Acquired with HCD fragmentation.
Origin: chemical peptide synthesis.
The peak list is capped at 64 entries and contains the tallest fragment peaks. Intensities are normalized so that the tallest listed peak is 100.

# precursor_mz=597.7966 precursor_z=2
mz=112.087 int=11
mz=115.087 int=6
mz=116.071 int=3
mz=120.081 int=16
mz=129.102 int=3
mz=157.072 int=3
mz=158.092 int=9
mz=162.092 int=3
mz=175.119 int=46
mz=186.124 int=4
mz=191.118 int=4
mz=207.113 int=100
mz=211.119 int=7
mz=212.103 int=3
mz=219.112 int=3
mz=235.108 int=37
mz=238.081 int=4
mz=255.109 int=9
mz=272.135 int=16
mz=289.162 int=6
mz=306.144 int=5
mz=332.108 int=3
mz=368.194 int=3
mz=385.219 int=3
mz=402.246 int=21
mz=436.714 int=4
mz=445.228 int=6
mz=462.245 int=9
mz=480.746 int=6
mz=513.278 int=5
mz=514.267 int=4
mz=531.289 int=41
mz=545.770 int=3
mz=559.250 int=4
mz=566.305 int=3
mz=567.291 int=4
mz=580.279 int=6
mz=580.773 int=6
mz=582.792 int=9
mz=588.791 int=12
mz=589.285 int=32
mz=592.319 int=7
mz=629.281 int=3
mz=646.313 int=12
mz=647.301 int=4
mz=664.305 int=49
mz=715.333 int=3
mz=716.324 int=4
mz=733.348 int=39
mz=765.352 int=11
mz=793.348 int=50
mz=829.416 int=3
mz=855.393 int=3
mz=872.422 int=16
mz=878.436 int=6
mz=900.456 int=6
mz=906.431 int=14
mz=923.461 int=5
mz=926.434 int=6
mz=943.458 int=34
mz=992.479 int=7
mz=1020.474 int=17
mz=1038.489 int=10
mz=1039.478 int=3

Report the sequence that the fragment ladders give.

At charge 2+, a precursor m/z of 597.7966 gives a neutral mass of 1193.579 Da.

Beginning at water plus a proton (19.018), read the y ions from the C-terminus:
y1 175.119: +156.101 = R
y2 289.162: +114.043 = N
y3 402.246: +113.084 = L/I
y4 531.289: +129.043 = E
y5 646.313: +115.024 = D
y6 733.348: +87.035 = S
From the last y ion up to MH+: 461.24 = a stretch that the mass alone does not identify

b series | from N-terminus | start H+ (1.007):
b2 235.108: +234.101 = a gap (could be A + Y, or F + S, or H + P, in either order)
b3 306.144: +71.036 = A
b4 462.245: +156.101 = R
b6 664.305: +202.060 = a gap (could be A + M, or D + S, in either order)
b7 793.348: +129.043 = E
b8 906.431: +113.083 = L/I
b9 1020.474: +114.043 = N
From the last b ion to the whole peptide (MH+ - H2O): 156.10 = R

These singly charged ions give only part of the sequence: <234.101>ARSDELNR. Read L as L or I.

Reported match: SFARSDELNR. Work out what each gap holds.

234.101 = SF (calculated 234.100)
The whole peptide comes to 1193.579 Da, against 1193.579 measured.

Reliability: 99%
Interpreted peaks: R-NH3 immonium 112.09, F immonium 120.08, y1-NH3 158.09, y1 175.12, int FA-CO 191.12, a2 207.11, int FA 219.11, b2 235.11, y2-NH3 272.14, y2 289.16, b3 306.14, int SDE 332.11, y3-NH3 385.22, y3 402.25, y7-NH3^2+ 436.71, y7^2+ 445.23, b4 462.25, y8^2+ 480.75, y4-H2O 513.28, y4-NH3 514.27, y4 531.29, y9-NH3^2+ 545.77, parent-H2O^2+ 588.79, parent-NH3^2+ 589.29, y5 646.31, b6 664.31, y6-H2O 715.33, y6-NH3 716.32, y6 733.35, a7 765.35, b7 793.35, y7-NH3 872.42, a8 878.44, b8 906.43, y8-NH3 943.46, a9 992.48, b9 1020.47